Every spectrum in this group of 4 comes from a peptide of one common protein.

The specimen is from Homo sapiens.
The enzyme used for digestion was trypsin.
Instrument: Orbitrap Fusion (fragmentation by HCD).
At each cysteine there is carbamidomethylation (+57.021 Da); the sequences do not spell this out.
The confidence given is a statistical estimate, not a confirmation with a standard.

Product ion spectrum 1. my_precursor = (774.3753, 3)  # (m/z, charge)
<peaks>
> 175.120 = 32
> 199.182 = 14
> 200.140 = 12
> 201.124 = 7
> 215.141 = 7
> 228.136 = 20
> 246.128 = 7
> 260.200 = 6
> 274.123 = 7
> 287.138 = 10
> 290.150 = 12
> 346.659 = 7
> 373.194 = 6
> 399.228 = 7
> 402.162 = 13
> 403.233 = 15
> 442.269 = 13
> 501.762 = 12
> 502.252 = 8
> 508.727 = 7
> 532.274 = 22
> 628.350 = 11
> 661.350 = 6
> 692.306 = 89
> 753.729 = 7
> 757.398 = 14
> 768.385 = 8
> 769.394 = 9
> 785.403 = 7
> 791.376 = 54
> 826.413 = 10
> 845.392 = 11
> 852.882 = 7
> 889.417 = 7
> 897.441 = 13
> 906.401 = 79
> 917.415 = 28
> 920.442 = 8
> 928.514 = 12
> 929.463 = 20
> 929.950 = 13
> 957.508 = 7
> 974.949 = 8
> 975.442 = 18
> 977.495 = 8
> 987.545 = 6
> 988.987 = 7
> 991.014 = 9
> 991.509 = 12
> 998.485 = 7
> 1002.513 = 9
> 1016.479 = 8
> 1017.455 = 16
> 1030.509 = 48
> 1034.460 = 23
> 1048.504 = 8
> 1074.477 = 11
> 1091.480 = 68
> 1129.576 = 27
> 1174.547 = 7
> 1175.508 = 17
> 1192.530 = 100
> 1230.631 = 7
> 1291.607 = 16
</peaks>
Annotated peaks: 1192.530 [y10], 692.306 [y5], 906.401 [y7], 1091.480 [y9], 791.376 [y6], 1030.509 [b8], 175.120 [y1], 917.415 [b7], 1129.576 [b9], 1034.460 [y8], 532.274 [y4], 1175.508 [y10-NH3], 1291.607 [y11], 403.233 [y3], 757.398 [b6], 442.269 [b4], 402.162 [internal TGQD], 200.140 [b2], 290.150 [y2], 628.350 [b5], 287.138 [internal TGQ], 1002.513 [a8], 1016.479 [b17++], 201.124 [internal VT], 274.123 [internal CL], 1230.631 [b10], 346.659 [y5++], 246.128 [internal CL-CO], 508.727 [y8-H2O++], 373.194 [internal CLV]
ID: AKEIWECLVTGQDVCELDR
Est. probability: 99%

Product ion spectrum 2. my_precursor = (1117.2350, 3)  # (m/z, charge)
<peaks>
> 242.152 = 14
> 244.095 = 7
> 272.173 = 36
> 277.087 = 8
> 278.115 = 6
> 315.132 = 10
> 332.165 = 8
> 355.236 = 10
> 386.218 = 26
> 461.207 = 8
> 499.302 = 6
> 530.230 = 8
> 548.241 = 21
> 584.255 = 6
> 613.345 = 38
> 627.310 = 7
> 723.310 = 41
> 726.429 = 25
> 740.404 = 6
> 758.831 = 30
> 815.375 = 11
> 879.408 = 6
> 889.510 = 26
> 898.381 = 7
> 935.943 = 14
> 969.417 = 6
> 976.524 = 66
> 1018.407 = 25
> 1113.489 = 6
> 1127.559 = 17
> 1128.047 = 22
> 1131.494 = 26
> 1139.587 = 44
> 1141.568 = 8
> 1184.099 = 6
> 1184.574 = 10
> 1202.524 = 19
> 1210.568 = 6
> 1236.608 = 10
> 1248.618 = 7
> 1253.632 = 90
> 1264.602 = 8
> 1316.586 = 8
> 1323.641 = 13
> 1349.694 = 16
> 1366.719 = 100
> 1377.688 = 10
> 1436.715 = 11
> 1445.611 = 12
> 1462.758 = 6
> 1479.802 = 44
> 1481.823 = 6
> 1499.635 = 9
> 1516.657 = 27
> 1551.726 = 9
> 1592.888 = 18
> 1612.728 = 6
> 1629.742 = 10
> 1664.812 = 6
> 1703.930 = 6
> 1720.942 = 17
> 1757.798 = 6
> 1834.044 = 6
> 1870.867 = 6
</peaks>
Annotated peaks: 1366.719 [y11], 1253.632 [y10], 976.524 [y8], 1479.802 [y12], 1139.587 [y9], 613.345 [y5], 272.173 [y2], 1516.657 [b14], 1131.494 [b10], 386.218 [y3], 1018.407 [b9], 726.429 [y6], 548.241 [b5], 1202.524 [b11], 1592.888 [y13], 1720.942 [y14], 1349.694 [y11-NH3], 242.152 [internal IQ], 1445.611 [b13], 1436.715 [y25-NH3++], 1629.742 [b15], 355.236 [internal IQL], 315.132 [internal ANE], 1236.608 [y10-NH3], 1499.635 [b14-NH3], 332.165 [b3], 461.207 [b4], 530.230 [b5-H2O], 277.087 [internal M(+15.99)E], 1316.586 [b12], 244.095 [internal NE], 1703.930 [y14-NH3], 1757.798 [b16], 1834.044 [y15], 740.404 [y12++], 1113.489 [b10-H2O], 499.302 [y4], 584.255 [internal PDEEI], 1612.728 [b15-NH3], 278.115 [internal NY], 1870.867 [b17]
ID: IAM(+15.99)ESPDEEIANEAIQLIINYSYINLNPR
Est. probability: 99%

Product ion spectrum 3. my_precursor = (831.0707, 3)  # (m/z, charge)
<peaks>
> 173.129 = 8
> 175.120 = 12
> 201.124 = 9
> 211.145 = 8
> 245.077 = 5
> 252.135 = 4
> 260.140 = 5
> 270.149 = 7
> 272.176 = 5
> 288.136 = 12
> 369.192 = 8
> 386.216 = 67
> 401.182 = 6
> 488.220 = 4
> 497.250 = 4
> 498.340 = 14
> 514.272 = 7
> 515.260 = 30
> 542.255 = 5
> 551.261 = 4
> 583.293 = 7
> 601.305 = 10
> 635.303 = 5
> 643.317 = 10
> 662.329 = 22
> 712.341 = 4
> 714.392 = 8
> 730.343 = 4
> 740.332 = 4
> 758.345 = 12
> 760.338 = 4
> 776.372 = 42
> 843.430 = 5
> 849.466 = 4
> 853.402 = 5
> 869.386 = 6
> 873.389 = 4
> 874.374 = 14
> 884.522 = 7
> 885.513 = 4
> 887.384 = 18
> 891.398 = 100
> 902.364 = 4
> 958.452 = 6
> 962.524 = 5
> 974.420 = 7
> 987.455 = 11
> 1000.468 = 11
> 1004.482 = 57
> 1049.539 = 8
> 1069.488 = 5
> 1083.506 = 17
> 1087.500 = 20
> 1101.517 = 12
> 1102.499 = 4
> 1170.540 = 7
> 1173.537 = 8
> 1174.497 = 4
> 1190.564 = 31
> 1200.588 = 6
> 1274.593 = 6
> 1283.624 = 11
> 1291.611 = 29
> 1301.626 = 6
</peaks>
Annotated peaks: 891.398 [y7], 386.216 [y3], 1004.482 [y8], 776.372 [y6], 1190.564 [y9], 515.260 [y4], 1291.611 [y10], 662.329 [y5], 1087.500 [b10], 874.374 [y7-NH3], 288.136 [internal TW], 175.120 [y1], 987.455 [y8-NH3], 1283.624 [b12-H2O], 643.317 [internal PATMLE], 601.305 [b6], 201.124 [b2], 369.192 [y3-NH3], 714.392 [b7], 173.129 [a2], 1173.537 [y9-NH3], 583.293 [b6-H2O], 514.272 [internal PATML], 1274.593 [y10-NH3], 958.452 [b9], 1200.588 [b11], 1301.626 [b12], 260.140 [internal TW-CO], 1069.488 [b10-H2O], 245.077 [internal ED], 843.430 [b8], 873.389 [y7-H2O], 488.220 [internal NFEP], 497.250 [y4-H2O]
ID: ISPATMLEDEITWLDNFEPNR
Est. probability: 99%

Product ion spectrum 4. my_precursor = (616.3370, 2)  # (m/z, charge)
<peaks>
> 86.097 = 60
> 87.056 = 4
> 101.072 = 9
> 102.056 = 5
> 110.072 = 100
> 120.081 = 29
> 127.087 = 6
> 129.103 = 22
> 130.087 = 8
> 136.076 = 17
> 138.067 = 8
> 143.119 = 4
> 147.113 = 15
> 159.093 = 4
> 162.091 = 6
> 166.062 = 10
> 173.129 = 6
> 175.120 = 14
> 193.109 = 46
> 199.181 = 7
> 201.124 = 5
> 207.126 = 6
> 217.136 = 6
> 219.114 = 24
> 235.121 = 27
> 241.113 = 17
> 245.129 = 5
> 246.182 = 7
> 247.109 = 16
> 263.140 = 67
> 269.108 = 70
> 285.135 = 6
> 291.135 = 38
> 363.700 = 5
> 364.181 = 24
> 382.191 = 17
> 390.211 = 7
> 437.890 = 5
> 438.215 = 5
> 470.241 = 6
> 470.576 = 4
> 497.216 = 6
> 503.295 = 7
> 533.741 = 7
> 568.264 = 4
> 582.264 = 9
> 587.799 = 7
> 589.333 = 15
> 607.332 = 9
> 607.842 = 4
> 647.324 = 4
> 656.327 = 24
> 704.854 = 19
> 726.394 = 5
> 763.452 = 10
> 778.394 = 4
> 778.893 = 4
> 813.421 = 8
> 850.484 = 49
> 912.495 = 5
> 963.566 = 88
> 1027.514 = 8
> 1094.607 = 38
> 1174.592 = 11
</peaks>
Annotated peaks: 110.072 [H immonium], 963.566 [y9], 269.108 [b2], 86.097 [L/I immonium], 850.484 [y8], 1094.607 [y10], 120.081 [F immonium], 364.181 [b3-H2O], 382.191 [b3], 241.113 [a2], 175.120 [y1], 763.452 [y7], 607.332 [precursor-H2O++], 503.295 [y5], 390.211 [y4], 173.129 [internal IS-CO], 201.124 [internal IS]
ID: HMISFLLGASR
Est. probability: 99%

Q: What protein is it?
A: Ubiquitin carboxyl-terminal hydrolase 24 (USP24, Q9UPU5).